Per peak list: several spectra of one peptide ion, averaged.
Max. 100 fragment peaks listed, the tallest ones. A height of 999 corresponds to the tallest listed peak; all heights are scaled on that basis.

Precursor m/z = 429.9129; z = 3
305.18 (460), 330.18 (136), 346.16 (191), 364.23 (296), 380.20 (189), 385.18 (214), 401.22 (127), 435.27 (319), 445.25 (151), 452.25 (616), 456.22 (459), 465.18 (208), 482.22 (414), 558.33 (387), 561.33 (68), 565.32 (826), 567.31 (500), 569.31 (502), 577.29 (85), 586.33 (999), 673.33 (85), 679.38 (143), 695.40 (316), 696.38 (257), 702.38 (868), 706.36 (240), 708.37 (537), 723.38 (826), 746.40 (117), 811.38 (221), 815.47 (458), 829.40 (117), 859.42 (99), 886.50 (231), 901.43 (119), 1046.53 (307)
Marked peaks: 305.18 (y3), 452.25 (y4), 565.32 (y5), 702.38 (y6), 886.50 (y8), 1046.53 (y9), 586.33 (b5), 723.38 (b6), 385.18 (b3-NH3), 456.22 (b4-NH3), 569.31 (b5-NH3), 706.36 (b6-NH3), 558.33 (a5), 695.40 (a6), 364.23 (int. LHL), 435.27 (int. ALHL), 482.22 (int. C[Carbamidomethyl]ALH)
Possible identities:
* KLC[Carbamidomethyl]ALHLFSAK (99%)
Modified residues: carbamidomethylation on C3
Chemical formula: C59H98N16O14S
Theoretical neutral mass: 1286.7169 Da
Intensity explained: 68%
Bonds covered: 6 of 10
Order not fixed by the main ion series: K1-L2, A4-L5, S9-K11

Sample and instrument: The sample was sourced from Zea mays. Tandem mass spectra were obtained by CID.